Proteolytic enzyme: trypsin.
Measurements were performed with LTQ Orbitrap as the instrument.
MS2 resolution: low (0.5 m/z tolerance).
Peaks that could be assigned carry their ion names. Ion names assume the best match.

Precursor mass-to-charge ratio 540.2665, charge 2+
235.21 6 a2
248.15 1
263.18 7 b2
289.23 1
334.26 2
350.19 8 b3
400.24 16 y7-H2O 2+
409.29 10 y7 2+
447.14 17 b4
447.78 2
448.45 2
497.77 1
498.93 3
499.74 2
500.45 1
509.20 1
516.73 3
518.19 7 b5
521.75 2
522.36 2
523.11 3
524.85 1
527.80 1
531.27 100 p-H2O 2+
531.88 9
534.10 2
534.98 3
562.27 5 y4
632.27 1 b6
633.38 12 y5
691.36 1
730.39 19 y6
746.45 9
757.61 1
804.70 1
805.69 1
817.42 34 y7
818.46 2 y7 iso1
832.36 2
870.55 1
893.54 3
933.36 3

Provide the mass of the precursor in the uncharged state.
Mass (neutral) 1078.518 Da, computed as (m/z − 1.00728) × 2.

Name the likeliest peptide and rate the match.
VYSPANSWR
Confidence: near certain, 99%

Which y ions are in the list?
y4, y5, y6 and y7.